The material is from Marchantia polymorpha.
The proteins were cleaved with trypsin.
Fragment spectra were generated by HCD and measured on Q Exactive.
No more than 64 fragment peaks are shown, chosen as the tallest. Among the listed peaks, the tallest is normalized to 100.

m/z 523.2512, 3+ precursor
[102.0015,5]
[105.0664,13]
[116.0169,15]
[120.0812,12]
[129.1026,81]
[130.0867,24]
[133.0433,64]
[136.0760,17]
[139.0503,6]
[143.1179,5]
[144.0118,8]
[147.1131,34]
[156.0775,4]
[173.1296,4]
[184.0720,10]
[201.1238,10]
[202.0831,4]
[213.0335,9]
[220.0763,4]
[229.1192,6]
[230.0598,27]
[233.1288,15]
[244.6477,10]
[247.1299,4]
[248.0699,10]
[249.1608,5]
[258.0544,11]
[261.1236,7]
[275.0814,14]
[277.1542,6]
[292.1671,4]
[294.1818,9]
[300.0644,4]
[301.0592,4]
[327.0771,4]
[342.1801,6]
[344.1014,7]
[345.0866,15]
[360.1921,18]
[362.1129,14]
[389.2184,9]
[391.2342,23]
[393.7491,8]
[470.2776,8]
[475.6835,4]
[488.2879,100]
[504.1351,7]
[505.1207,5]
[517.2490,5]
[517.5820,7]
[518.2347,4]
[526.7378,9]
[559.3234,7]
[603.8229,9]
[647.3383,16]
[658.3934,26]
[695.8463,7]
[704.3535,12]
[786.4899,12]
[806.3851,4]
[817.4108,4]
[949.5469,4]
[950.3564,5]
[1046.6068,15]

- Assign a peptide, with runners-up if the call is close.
  1. C[+57.0215]NSC[+57.0215]PYKGLPPFK | 99%

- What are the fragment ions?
  147.1131: y1
294.1818: y2
391.2342: y3
488.2879: y4
244.6477: y4++
658.3934: y6
786.4899: y7
393.7491: y7++
949.5469: y8
1046.6068: y9
603.8229: y10++
647.3383: y11++
704.3535: y12++
275.0814: b2
362.1129: b3
129.1026: y1-H2O
130.0867: y1-NH3
277.1542: y2-NH3
470.2776: y4-H2O
695.8463: y12-NH3++
258.0544: b2-NH3
344.1014: b3-H2O
345.0866: b3-NH3
504.1351: b4-H2O
505.1207: b4-NH3
950.3564: b8-NH3
475.6835: b8-NH3++
133.0433: a1
517.2490: parent-H2O+++
517.5820: parent-NH3+++
184.0720: int(NS-H2O)
202.0831: int(NS)
220.0763: int(SC[+57.0215]-CO)
230.0598: int(SC[+57.0215]-H2O)
233.1288: int(PY-CO)
248.0699: int(SC[+57.0215])
261.1236: int(PY)
292.1671: int(YK)
342.1801: int(PPF)
389.2184: int(PYK)
559.3234: int(PYKGL)
120.0812: immonium F
136.0760: immonium Y

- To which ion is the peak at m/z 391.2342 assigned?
  The signal at m/z 391.2342 is annotated y3: the last 3 residues (PFK), charge 1+.

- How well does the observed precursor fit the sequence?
  -0.3 ppm, based on a calculated m/z of 523.2514.

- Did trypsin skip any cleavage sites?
  The sequence shows 1: after K7.